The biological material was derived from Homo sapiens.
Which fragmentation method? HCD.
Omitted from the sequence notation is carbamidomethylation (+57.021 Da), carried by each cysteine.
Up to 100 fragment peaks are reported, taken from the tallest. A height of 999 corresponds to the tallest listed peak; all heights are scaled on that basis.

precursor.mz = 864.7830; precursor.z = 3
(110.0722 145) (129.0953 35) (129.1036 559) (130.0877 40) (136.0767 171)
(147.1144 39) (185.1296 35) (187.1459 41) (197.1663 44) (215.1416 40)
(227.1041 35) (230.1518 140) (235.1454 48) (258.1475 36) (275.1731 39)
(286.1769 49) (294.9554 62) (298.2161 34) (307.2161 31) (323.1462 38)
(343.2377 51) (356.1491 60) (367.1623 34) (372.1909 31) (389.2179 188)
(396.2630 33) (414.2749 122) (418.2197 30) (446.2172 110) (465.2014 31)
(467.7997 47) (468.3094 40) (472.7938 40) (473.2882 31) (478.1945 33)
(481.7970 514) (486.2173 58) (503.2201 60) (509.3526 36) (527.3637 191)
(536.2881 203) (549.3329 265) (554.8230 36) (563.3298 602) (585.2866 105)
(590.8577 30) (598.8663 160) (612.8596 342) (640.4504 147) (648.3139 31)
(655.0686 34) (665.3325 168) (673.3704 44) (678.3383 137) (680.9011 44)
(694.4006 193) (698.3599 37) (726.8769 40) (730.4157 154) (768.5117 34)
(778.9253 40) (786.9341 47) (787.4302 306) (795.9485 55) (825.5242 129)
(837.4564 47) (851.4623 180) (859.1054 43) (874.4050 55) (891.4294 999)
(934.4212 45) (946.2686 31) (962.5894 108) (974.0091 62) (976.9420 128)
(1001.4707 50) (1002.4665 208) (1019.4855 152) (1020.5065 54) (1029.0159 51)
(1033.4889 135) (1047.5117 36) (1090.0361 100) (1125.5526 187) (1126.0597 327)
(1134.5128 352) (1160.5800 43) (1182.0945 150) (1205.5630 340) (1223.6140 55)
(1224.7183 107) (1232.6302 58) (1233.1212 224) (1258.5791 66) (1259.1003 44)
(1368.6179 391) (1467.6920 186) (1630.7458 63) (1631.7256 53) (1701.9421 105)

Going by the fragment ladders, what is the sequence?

Neutral mass 2591.327 Da (precursor m/z 864.7830, 3+).

For the y series, read from the C-terminus and start from water plus a proton (19.018):
y1 147.1144: +128.0966 = K
y2 275.1731: +128.0587 = Q
y3 389.2179: +114.0448 = N
y4 536.2881: +147.0702 = F
y5 665.3325: +129.0444 = E
y7 891.4294: +226.0969 = possibly E + P (order not shown)
y8 1019.4855: +128.0561 = Q
y9 1134.5128: +115.0273 = D
y10 1205.5630: +71.0502 = A
y11 1368.6179: +163.0549 = Y
y12 1467.6920: +99.0741 = V
y13 1630.7458: +163.0538 = Y
From the last y ion to the intact peptide (MH+): 961.59 = an unresolved gap

Reading from the N-terminal end, the b series starts at a proton (1.007):
b2 230.1518: +229.1445 = possibly K + T (order not shown)
b3 343.2377: +113.0859 = L/I
b4 414.2749: +71.0372 = A
b5 527.3637: +113.0888 = L/I
b6 640.4504: +113.0867 = L/I
b 768.5117: +128.0613 = possibly Q, or A + G (order not shown)
b 825.5242: +57.0125 = G
b 962.5894: +137.0652 = H
b 1224.7183: +262.1289 = possibly V + Y (order not shown)

Partial sequence: <229.1445>LALL<128.0613>GHYVYADQ<226.0969>EFNQK. L stands for leucine or isoleucine, which have the same mass.

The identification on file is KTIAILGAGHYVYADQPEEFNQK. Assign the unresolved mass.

229.1445: KT, 229.143 by calculation
128.0613: GA, 128.059 by calculation
226.0969: PE, 226.095 by calculation
Peptide mass: 2591.302 Da (calculated).

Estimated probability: 99%
Identified fragments:
mz,ion
110.0722,imm(H)
129.1036,y1-H2O
130.0877,y1-NH3
136.0767,imm(Y)
147.1144,y1
185.1296,internal-IA
187.1459,internal-TI-CO
215.1416,internal-TI
227.1041,internal-PE
230.1518,b2
258.1475,y2-NH3
275.1731,y2
286.1769,internal-TIA
298.2161,internal-IAI
323.1462,internal-GAGH
343.2377,b3
356.1491,internal-PEE
372.1909,y3-NH3
389.2179,y3
396.2630,b4-H2O
414.2749,b4
446.2172,y7²⁺
472.7938,b10-H2O²⁺
473.2882,b10-NH3²⁺
478.1945,internal-YADQ
481.7970,b10²⁺
503.2201,internal-PEEF
509.3526,b5-H2O
527.3637,b5
536.2881,y4
554.8230,b11-NH3²⁺
563.3298,b11²⁺
612.8596,b12²⁺
640.4504,b6
648.3139,y5-NH3
665.3325,y5
694.4006,b13²⁺
768.5117,b8
778.9253,b15-NH3²⁺
787.4302,b15²⁺
825.5242,b9
851.4623,b16²⁺
859.1054,precursor-NH3³⁺
874.4050,y7-NH3
891.4294,y7
962.5894,b10
976.9420,y17²⁺
1001.4707,y8-H2O
1002.4665,y8-NH3
1019.4855,y8
1020.5065,b19-NH3²⁺
1029.0159,b19²⁺
1033.4889,y18²⁺
1090.0361,y19²⁺
1125.5526,y20²⁺
1126.0597,y20²⁺+i
1134.5128,y9
1182.0945,y21²⁺
1205.5630,y10
1223.6140,b22²⁺
1224.7183,b12
1232.6302,y22²⁺
1368.6179,y11
1467.6920,y12
1630.7458,y13